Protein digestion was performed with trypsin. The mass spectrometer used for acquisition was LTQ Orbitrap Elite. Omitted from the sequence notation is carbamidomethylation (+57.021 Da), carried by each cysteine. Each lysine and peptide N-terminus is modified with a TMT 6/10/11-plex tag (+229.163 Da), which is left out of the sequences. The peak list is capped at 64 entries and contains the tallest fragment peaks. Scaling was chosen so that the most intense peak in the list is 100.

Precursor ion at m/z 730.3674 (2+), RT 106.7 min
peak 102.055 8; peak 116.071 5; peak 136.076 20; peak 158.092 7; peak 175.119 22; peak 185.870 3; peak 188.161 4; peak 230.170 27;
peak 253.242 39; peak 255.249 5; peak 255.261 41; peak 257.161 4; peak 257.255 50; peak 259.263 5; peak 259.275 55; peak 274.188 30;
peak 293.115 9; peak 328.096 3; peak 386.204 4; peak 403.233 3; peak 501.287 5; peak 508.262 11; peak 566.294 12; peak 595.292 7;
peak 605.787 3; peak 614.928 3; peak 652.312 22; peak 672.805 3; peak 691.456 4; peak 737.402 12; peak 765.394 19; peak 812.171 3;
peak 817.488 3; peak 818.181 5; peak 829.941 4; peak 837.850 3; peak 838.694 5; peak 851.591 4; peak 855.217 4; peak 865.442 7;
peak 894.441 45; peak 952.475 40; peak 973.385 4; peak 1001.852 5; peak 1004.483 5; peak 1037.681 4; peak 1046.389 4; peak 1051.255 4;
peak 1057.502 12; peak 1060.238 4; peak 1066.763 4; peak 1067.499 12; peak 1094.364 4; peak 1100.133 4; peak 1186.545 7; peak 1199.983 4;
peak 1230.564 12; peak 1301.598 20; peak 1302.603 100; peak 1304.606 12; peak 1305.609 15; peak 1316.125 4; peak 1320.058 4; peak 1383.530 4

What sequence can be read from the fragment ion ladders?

Precursor neutral mass is 1458.720 Da (m/z 730.3674, charge state 2+).

y series read C-terminus first; origin at water plus a proton (19.018):
y1 175.119: +156.101 = R
y2 274.188: +99.069 = V
y3 403.233: +129.045 = E
y4 566.294: +163.061 = Y
y? 865.442: +299.148 = possibly L/I + W (order not shown)
y? 952.475: +87.033 = S
y? 1067.499: +115.024 = D
How far from the last y ion to MH+? 392.23 = Y with the terminal +229.16

b ladder from the N-terminus, baseline proton = 1.007:
b2 508.262: +507.255 = possibly D + Y, or F + M, or M + M(+15.99), after taking off the terminal +229.16 (order not shown)
b3 595.292: +87.030 = S
b4 652.312: +57.020 = G
b5 765.394: +113.082 = L/I
b6 894.441: +129.047 = E
b7 1057.502: +163.061 = Y
b8 1186.545: +129.043 = E
Mass difference, last b ion to MH+ minus H2O: 255.17 = possibly R + V (order not shown)

YDSGLEYEVR matches; calculated mass 1458.719 Da. The ladders do not distinguish L from I.

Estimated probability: 99%
Explained peaks:
102.06,imm(E)
136.08,imm(Y)
158.09,y1-NH3+
175.12,y1+
230.17,whole tag
257.16,y2-NH3+
274.19,y2+
386.20,y3-NH3+
403.23,y3+
508.26,b2+
566.29,y4+
595.29,b3+
652.31,b4+
737.40,a5+
765.39,b5+
865.44,y7+
894.44,b6+
952.48,y8+
1057.50,b7+
1067.50,y9+
1186.55,b8+